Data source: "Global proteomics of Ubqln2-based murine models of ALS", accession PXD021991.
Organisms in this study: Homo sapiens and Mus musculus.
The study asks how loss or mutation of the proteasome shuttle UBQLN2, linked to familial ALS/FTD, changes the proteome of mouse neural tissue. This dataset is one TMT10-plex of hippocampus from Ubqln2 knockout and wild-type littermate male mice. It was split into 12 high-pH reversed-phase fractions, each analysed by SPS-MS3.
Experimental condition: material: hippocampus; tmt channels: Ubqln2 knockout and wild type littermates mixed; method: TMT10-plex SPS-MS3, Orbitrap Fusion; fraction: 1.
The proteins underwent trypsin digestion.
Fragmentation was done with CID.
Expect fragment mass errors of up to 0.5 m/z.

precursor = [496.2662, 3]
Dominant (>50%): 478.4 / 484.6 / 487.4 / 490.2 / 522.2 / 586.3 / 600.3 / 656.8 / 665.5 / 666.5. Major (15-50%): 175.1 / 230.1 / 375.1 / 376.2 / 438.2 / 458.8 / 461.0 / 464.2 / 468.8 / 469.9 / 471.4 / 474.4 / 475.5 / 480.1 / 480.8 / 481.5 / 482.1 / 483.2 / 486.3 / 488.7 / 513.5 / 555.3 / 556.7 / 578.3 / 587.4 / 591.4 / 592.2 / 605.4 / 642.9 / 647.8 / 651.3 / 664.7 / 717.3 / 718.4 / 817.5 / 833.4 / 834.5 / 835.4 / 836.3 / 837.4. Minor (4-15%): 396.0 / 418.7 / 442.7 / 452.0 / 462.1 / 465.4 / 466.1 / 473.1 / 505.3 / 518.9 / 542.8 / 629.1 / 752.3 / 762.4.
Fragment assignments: 175.1 y1, 375.1 y3, 522.2 y4, 651.3 y5, 752.3 y6, 836.3 b5, 418.7 b5++, 483.2 b6++, 556.7 b7++, 600.3 b8++, 656.8 b9++, 505.3 y4-NH3, 555.3 b3-NH3, 717.3 b4-H2O, 490.2 precursor-H2O+++
Sequence: [TMT6plex]-REGYTEFSLR (99%)
Modifications: a TMT 6/10/11-plex tag on the N-terminus; Precursor error: -0.7 ppm; Bonds covered: 6 of 9; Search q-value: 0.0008; Precursor neutral mass: 1485.777 Da; Residues whose order the peaks leave open: R1-Y4